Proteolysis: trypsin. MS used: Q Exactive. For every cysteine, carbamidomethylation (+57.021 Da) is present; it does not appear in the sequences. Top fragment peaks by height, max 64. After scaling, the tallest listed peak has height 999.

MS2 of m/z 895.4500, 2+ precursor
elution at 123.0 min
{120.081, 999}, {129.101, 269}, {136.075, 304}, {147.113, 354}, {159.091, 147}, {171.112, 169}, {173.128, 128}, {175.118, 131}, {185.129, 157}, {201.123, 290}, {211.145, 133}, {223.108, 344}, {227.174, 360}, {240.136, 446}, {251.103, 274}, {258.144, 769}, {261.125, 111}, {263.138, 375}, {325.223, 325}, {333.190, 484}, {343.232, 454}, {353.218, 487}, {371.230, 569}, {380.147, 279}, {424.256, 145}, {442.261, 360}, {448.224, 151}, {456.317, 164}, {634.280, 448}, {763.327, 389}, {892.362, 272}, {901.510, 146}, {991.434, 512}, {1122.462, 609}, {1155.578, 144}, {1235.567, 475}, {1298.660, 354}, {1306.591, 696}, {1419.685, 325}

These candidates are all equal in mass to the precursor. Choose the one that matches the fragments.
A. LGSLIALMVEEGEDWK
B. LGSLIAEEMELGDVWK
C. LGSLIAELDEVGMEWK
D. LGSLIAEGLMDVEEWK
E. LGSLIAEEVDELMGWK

Choose A, LGSLIALMVEEGEDWK.

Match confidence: 99%
Fragment annotation: y1 = 147.113; y2 = 333.190; y3 = 448.224; y5 = 634.280; y6 = 763.327; y7 = 892.362; y8 = 991.434; y9 = 1122.462; y10 = 1235.567; y11 = 1306.591; y12 = 1419.685; b2 = 171.112; b3 = 258.144; b4 = 371.230; y1-18 = 129.101; b3-18 = 240.136; b4-18 = 353.218; a4 = 343.232; int SL-28 = 173.128; int IA = 185.129; int SL = 201.123; int LI = 227.174; imm W = 159.091